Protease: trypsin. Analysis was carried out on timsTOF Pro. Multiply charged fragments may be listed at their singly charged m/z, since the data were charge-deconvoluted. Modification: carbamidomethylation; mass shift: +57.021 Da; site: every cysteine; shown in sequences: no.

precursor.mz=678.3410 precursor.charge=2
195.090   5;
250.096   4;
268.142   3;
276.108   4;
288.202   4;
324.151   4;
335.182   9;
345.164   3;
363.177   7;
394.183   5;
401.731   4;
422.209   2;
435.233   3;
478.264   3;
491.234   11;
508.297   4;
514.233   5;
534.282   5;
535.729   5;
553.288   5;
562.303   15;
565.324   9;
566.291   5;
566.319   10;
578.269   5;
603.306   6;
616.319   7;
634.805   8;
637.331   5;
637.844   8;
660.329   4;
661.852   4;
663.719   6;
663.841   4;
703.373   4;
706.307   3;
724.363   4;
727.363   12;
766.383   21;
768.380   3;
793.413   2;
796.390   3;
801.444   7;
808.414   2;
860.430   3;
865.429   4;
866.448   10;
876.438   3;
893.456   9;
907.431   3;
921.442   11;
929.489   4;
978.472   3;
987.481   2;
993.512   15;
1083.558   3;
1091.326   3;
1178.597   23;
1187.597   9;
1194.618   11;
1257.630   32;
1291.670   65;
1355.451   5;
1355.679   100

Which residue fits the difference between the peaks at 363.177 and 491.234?
The residue mass of glutamine (Q) is 128.059, which matches the gap of 128.057.

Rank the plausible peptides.
PAGHQVHGHM(ox)LR (confidence 0.99)

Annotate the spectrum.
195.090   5 ?;
250.096   4 ?;
268.142   3 ?;
276.108   4 ?;
288.202   4 y2;
324.151   4 ?;
335.182   9 a4;
345.164   3 b4-H2O;
363.177   7 b4;
394.183   5 ?;
401.731   4 ?;
422.209   2 ?;
435.233   3 y3;
478.264   3 ?;
491.234   11 b5;
508.297   4 y4-CH4SO;
514.233   5 ?;
534.282   5 ?;
535.729   5 ?;
553.288   5 ?;
562.303   15 ?;
565.324   9 ?;
566.291   5 ?;
566.319   10 ?;
578.269   5 ?;
603.306   6 ?;
616.319   7 ?;
634.805   8 ?;
637.331   5 ?;
637.844   8 ?;
660.329   4 ?;
661.852   4 ?;
663.719   6 ?;
663.841   4 ?;
703.373   4 ?;
706.307   3 ?;
724.363   4 ?;
727.363   12 b7;
766.383   21 y6;
768.380   3 ?;
793.413   2 ?;
796.390   3 ?;
801.444   7 y7-CH4SO;
808.414   2 ?;
860.430   3 ?;
865.429   4 y7;
866.448   10 ?;
876.438   3 ?;
893.456   9 ?;
907.431   3 ?;
921.442   11 b9;
929.489   4 ?;
978.472   3 ?;
987.481   2 ?;
993.512   15 y8;
1083.558   3 ?;
1091.326   3 ?;
1178.597   23 ?;
1187.597   9 y10;
1194.618   11 y11-CH4SO;
1257.630   32 ?;
1291.670   65 ?;
1355.451   5 ?;
1355.679   100 precursor

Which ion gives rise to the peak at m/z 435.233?
The ion observed at m/z 435.233 is y3. It represents the last 3 residues (MLR), charge 1+.

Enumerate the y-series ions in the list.
y2, y3, y6, y7, y8 and y10.

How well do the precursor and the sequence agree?
The mass error is -0.2 ppm, as the calculated m/z is 678.3411.